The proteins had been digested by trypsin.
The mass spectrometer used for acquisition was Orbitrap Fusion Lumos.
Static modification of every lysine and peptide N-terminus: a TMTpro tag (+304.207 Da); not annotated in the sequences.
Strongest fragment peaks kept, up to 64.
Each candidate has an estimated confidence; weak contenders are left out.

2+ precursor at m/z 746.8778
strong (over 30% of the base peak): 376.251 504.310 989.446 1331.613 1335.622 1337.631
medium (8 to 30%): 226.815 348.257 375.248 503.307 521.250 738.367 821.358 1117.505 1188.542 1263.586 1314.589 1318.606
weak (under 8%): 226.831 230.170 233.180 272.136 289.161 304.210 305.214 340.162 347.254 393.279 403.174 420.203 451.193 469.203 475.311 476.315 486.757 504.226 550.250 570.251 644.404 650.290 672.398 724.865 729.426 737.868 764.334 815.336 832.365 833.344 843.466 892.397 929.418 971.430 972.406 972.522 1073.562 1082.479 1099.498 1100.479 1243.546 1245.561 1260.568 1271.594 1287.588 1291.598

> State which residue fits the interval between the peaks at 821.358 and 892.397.
The gap comes to 71.039. The residue that fits is alanine (A), residue mass 71.037.

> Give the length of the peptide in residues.
11 residues in total.

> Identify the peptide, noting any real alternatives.
AQPAGNETMNR (prob. 99%)

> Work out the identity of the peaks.
y2-NH3 272.136, y2 289.161, tag ion 305.214, internal-PAGN 340.162, a1 348.257, b1 376.251, y3-NH3 403.174, y3 420.203, internal-PAGNE 469.203, a2 476.315, y4-NH3 504.226, b2 504.310, y4 521.250, y10-H2O^2+ 550.250, internal-PAGNET 570.251, a4 644.404, y5 650.290, b4 672.398, b5 729.426, precursor-H2O^2+ 737.868, precursor-NH3^2+ 738.367, y6 764.334, y7 821.358, b6 843.466, y8 892.397, y9-H2O 971.430, y9 989.446, b8 1073.562, y10-H2O 1099.498, y10-NH3 1100.479, y10 1117.505

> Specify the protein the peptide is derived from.
Putative K(+)-stimulated pyrophosphate-energized sodium pump (ppa, Q6MMC1), residues 30 to 40.

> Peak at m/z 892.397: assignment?
Peak m/z 892.397 -> y8: the last 8 residues (AGNETMNR), charge 1+.